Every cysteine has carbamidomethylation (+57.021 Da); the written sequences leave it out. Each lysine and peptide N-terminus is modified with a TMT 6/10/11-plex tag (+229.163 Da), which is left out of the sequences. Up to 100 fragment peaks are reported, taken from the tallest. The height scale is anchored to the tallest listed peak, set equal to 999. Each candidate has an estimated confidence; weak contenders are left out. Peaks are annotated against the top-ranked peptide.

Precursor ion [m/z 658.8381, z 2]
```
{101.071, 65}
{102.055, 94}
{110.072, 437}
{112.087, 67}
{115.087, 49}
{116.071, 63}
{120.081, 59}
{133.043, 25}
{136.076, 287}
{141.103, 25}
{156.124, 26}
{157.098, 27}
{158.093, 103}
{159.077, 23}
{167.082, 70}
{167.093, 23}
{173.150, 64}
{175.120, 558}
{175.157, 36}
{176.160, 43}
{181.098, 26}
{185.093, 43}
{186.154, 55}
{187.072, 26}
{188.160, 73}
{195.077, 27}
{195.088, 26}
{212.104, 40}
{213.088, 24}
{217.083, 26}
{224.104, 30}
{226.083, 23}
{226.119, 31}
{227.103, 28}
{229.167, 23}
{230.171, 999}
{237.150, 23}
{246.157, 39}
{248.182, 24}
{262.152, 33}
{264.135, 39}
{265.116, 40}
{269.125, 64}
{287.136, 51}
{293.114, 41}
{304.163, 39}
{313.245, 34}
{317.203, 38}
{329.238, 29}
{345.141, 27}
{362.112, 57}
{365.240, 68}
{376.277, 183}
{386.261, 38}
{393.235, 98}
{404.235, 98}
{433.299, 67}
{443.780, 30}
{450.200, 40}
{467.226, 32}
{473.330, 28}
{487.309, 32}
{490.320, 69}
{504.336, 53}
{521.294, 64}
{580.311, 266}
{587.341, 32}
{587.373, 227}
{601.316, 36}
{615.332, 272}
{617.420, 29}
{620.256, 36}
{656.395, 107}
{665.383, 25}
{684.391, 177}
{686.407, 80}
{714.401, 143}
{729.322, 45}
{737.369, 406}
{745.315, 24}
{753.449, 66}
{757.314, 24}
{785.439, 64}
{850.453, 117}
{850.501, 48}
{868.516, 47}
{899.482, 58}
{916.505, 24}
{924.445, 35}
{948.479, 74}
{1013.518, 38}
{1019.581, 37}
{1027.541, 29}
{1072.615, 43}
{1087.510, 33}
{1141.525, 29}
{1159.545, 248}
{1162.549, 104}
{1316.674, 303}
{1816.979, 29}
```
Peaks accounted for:
y1 175.120
y2 304.163
y3 467.226
y4 580.311
y7 924.445
b1 393.235
b2 521.294
b4 737.369
b5 850.453
b6 1013.518
y1-NH3 158.093
y2-NH3 287.136
y3-NH3 450.200
a1 365.240
prec 1316.674
internal QTD 345.141
immonium Q 101.071
immonium E 102.055
immonium R-NH3 112.087
immonium Y 136.076
intact tag 230.171
Ranked matches:
- YQTDLYER - 0.99
PTMs: only the fixed ones
Formula: C56[13C]4H90N13[15N]O19
Matched intensity: 44%
Protein: Peptidyl-prolyl cis-trans isomerase-like 4 (PPIL4, Q8WUA2)
Protein positions: 461-468

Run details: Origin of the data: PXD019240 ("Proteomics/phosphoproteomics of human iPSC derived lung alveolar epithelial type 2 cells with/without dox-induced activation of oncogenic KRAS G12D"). The sample was sourced from Homo sapiens. The sample: strain: iPSC line with NKX2-1 GFP and SFTPC tdTomato reporters; material: iPSC-derived alveolar epithelial type 2 cells; genotype: doxycycline-inducible KRAS G12D in AAVS1; extract: whole proteome; tmt mix: doxycycline vs vehicle. Proteolytic enzyme: trypsin. Instrument used: Q Exactive HF-X. The peak lists were processed by MaxQuant, which moves fragments of known charge to their 1+ m/z.